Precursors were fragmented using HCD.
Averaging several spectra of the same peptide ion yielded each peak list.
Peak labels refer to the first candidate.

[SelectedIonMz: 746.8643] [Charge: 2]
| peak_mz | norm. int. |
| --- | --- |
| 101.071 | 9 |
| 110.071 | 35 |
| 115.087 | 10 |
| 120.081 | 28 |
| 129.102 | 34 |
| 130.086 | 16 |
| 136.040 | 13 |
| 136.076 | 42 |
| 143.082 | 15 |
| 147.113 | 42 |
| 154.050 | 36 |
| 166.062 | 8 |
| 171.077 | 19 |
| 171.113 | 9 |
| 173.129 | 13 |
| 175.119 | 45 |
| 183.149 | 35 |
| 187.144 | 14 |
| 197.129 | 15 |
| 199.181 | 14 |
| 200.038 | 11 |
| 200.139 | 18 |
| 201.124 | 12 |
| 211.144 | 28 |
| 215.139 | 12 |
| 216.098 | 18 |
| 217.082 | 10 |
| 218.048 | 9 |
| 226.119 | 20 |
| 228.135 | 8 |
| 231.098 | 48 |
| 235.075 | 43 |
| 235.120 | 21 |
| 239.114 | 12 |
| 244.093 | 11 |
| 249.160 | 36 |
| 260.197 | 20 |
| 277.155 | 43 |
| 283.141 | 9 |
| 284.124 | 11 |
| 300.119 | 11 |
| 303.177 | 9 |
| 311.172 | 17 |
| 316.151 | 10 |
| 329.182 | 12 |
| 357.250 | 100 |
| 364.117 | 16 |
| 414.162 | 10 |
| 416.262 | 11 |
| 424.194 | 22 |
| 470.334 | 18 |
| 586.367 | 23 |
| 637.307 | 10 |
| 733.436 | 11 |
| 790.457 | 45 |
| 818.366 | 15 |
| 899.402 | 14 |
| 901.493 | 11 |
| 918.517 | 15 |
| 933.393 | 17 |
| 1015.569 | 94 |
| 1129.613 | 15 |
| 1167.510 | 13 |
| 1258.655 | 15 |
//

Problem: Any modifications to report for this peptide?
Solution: Yes - oxidation on M2.

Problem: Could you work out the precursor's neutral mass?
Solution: Result 1491.714 Da; calc: (m/z − 1.00728) × 2.

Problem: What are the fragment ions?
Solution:
- 175.119: y1 +R
- 303.177: y2 +Q
- 416.262: y3 +L
- 586.367: y5 +GL
- 733.436: y6 +F
- 790.457: y7 +G
- 918.517: y8 +Q
- 1015.569: y9 +P
- 1129.613: y10 +N
- 1258.655: y11 +E
- 235.075: b2 +SM(+15.99)
- 364.117: b3 +E
- 901.493: y8-NH3
- 171.077: b2-CH4SO
- 300.119: b3-CH4SO
- 414.162: b4-CH4SO
- 283.141: internal PQG
- 101.071: immonium Q
- 120.081: immonium F

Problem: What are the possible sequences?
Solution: SM(+15.99)ENPQGFGLLQR
ID confidence: 99%

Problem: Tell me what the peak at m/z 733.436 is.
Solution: The peak at m/z 733.436 belongs to y6, i.e. the last 6 residues (FGLLQR), charge 1+.